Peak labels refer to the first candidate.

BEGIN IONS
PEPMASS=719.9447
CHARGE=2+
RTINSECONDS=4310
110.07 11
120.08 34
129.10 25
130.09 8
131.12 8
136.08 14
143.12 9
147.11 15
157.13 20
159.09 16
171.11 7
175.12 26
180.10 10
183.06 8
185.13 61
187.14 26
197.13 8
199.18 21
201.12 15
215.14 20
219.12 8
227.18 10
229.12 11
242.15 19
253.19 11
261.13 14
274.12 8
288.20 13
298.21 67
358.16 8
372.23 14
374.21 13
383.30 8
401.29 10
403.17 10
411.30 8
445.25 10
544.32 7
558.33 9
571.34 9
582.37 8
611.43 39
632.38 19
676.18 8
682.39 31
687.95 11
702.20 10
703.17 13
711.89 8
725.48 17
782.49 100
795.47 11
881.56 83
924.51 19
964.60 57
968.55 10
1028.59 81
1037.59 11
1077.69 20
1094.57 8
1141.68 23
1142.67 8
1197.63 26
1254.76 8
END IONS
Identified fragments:
y1 +R: 175.12
y2 +L: 288.20
y3 +I: 401.29
y5 +PI: 611.43
y6 +N: 725.48
y7 +G: 782.49
y8 +V: 881.56
y9 +M(ox): 1028.59
y10 +I: 1141.68
y10 2+: 571.34
y11 +L: 1254.76
b2 +AL: 185.13
b3 +L: 298.21
b4 +I: 411.30
b5 +M(ox): 558.33
y9-CH4SO: 964.60
y10-CH4SO: 1077.69
a2: 157.13
a4: 383.30
parent-CH4SO 2+: 687.95
LL-CO internal: 199.18
LL internal: 227.18
IM(ox) internal: 261.13
LIM(ox) internal: 374.21
Best hit: ALLIM(ox)VGNPIILR (99%)
Modifications: oxidation on M5
Calculated mass: 1437.8741 Da
Explained intensity: 58%
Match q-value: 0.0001
From protein: Putative helicase mov-10-B.1 (mov10b.1, Q1LXK4)
Residues: 935-947

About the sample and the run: Sample source (organism): Danio rerio. Sample conditions: material: gastrointestinal tract. Proteins were digested with trypsin. Precursors were fragmented using HCD; instrument: Q Exactive HF.